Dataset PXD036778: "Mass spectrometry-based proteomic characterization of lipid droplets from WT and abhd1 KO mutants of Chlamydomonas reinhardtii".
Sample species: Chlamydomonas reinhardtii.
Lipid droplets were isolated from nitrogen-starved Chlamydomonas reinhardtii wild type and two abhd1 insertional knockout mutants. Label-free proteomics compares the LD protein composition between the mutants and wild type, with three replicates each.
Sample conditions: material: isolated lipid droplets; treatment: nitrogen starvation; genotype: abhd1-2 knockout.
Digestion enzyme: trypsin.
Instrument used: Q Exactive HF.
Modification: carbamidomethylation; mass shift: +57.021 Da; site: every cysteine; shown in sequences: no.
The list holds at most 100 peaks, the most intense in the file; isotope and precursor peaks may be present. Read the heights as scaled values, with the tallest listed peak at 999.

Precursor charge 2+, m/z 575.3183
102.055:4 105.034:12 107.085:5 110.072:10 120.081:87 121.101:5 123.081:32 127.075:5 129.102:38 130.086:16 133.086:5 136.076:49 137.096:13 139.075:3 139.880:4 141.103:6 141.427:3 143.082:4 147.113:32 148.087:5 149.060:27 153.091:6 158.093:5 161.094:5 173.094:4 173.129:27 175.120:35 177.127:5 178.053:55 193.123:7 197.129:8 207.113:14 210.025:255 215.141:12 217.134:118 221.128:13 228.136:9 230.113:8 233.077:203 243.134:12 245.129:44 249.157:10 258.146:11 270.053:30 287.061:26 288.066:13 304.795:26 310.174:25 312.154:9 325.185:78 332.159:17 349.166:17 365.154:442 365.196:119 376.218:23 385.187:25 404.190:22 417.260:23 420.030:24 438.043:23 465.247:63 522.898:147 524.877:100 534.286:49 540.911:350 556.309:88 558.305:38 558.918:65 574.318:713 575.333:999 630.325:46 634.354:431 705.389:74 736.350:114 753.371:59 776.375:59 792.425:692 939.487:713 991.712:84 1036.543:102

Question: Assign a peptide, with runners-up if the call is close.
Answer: {"IPFSAPNLYK": "confident"}

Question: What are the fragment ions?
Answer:
ion	m/z
y1+ +K	147.11
y2+ +Y	310.17
y5+ +PNL	634.35
y6+ +A	705.39
y7+ +S	792.43
y8+ +F	939.49
y9+ +P	1036.54
y1-H2O+	129.10
y1-NH3+	130.09
internal PF-CO	217.13
internal NL	228.14
internal PF	245.13
internal PNL	325.19
internal PFS	332.16
immonium F	120.08
immonium Y	136.08

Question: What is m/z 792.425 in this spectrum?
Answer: m/z 792.425 is assigned as y7+, that is, the last 7 residues (SAPNLYK), charge 1+.

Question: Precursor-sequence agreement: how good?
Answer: The calculated value is m/z 575.3188, and the resulting error is -0.8 ppm.